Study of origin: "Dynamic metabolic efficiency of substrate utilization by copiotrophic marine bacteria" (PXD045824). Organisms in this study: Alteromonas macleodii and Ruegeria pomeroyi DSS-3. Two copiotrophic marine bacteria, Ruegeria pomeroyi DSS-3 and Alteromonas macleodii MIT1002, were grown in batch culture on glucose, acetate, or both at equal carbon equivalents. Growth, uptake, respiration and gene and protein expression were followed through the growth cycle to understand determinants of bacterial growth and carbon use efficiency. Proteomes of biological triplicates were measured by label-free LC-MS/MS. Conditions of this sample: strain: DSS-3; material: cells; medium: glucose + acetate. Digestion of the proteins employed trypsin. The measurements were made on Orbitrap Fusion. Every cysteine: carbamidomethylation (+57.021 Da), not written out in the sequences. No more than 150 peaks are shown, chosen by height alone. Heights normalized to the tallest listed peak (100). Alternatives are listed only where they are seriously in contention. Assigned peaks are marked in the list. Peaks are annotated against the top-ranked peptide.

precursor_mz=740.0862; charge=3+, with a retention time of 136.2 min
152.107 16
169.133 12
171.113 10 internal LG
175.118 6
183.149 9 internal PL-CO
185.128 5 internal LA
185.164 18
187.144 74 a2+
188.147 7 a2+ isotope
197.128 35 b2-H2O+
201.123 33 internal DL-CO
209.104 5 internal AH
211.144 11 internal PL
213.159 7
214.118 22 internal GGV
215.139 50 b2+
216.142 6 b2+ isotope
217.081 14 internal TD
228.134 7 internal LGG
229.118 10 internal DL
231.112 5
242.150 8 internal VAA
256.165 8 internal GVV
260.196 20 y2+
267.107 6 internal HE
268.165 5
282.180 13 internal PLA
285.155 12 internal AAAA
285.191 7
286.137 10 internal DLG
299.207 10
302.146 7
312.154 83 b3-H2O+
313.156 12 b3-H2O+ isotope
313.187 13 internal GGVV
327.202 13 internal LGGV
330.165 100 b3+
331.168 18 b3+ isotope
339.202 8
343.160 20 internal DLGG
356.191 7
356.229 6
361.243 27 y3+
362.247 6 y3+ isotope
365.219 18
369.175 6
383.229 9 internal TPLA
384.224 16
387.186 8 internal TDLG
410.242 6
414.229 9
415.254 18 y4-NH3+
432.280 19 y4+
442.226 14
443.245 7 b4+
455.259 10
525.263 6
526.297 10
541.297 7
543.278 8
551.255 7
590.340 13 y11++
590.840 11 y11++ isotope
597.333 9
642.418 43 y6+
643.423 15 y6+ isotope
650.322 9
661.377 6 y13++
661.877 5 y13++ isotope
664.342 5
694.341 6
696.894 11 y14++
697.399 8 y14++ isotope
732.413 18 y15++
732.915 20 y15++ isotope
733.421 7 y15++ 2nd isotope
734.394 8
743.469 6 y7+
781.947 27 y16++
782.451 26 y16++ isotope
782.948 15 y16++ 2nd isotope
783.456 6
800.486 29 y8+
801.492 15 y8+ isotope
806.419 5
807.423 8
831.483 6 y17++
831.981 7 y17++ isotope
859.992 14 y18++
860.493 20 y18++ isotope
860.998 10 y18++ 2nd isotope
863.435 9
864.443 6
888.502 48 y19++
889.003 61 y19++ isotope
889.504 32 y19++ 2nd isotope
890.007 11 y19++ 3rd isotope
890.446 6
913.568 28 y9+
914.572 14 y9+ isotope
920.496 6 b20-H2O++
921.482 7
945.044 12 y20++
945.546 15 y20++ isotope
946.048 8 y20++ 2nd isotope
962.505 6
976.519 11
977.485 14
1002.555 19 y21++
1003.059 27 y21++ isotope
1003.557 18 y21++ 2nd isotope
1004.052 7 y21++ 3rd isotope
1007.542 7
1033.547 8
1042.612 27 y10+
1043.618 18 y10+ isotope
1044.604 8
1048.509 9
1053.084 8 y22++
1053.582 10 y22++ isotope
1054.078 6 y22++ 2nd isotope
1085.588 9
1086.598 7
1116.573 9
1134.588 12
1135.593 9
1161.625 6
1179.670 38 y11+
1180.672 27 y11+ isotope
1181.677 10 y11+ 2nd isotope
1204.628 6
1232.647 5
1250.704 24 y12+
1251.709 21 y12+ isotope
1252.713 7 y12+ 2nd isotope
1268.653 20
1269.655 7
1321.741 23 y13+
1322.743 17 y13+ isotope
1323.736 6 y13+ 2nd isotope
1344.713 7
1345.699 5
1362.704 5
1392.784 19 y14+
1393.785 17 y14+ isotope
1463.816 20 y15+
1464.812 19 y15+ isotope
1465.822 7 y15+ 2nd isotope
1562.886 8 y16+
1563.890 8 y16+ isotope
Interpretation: LTDLGGVVAAAAHELGTPLATIK
Posterior probability: 99%
Modifications: none; Elemental formula: C99H168N26O31; Matched intensity: 78%; Bond coverage: 20 of 22; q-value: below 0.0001; Protein: histidine kinase (regB, Q5LLQ5); Residues: 209-231; Species: Ruegeria pomeroyi; Order not shown by the fragments: P18-L19, I22-K23